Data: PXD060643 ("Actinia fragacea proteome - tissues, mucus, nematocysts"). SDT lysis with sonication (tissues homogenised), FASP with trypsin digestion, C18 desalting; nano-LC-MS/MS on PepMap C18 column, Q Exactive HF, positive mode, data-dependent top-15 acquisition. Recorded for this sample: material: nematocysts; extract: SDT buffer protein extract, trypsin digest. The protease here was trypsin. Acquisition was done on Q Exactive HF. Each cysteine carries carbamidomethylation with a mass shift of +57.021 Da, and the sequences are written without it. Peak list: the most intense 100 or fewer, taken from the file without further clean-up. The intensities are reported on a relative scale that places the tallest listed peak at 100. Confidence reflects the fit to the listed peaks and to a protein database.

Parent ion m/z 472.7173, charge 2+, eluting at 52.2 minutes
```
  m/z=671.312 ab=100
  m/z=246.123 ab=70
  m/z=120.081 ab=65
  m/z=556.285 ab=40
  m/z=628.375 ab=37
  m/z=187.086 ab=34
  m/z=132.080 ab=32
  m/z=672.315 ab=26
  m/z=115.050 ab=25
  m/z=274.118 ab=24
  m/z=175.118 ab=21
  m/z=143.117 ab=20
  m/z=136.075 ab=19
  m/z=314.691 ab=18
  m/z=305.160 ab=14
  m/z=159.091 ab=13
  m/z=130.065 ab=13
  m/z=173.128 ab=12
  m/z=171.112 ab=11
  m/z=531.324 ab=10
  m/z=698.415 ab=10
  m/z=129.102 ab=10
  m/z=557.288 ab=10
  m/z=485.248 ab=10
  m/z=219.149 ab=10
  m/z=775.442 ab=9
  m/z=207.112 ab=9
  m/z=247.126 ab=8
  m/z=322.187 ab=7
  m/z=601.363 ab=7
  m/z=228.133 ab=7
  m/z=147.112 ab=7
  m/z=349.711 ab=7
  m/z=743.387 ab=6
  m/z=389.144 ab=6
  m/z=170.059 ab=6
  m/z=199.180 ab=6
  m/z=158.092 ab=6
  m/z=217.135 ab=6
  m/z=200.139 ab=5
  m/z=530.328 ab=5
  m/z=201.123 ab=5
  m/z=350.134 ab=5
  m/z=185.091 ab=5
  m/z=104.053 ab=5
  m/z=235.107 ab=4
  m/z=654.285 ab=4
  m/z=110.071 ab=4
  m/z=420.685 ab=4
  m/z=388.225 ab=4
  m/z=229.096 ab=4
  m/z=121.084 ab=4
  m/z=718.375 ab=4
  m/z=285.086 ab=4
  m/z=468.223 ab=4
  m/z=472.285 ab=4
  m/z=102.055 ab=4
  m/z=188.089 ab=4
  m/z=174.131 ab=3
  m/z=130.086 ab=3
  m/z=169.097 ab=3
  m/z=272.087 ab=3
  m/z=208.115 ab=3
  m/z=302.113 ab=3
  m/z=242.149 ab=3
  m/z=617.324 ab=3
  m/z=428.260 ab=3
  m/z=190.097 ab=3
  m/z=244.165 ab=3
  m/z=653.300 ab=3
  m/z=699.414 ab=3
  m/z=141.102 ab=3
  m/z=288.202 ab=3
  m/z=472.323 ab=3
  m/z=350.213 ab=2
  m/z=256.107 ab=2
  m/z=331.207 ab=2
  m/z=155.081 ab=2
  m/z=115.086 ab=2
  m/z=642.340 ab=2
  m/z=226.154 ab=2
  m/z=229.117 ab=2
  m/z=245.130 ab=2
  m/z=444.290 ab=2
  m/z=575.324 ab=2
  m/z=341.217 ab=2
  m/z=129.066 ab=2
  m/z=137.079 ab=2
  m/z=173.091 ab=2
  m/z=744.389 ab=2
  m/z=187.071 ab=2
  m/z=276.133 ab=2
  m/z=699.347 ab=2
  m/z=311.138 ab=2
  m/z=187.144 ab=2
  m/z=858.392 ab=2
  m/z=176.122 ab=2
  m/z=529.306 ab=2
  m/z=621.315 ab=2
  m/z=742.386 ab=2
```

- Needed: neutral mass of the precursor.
  First m/z − 1.00728, then × 2: 943.420 Da.

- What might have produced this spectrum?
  {"SWDAYFR": "99%"}

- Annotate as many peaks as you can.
  y1 = 175.118; y2 = 322.187; y3 = 485.248; y4 = 556.285; y5 = 671.312; b2 = 274.118; b3 = 389.144; y1-NH3 = 158.092; y2-NH3 = 305.160; y3-NH3 = 468.223; y5-H2O = 653.300; y5-NH3 = 654.285; y6-NH3²⁺ = 420.685; b2-H2O = 256.107; a2 = 246.123; internal DA = 187.071; internal AY-CO = 207.112; internal AY = 235.107; internal WD = 302.113; internal YF = 311.138; internal DAY = 350.134; F immonium = 120.081; Y immonium = 136.075; W immonium = 159.091; F immonium+i = 121.084; Y immonium+i = 137.079; y1+i = 176.122; internal AY-CO+i = 208.115; a2+i = 247.126; y4+i = 557.288; y5+i = 672.315

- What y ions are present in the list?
  y1, y2, y3, y4 and y5.

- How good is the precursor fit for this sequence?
  Referenced to the computed m/z of 472.7167, the error is +1.3 ppm.

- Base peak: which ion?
  Ion: y5. m/z: 671.312. Corresponds to the last 5 residues (DAYFR), charge 1+.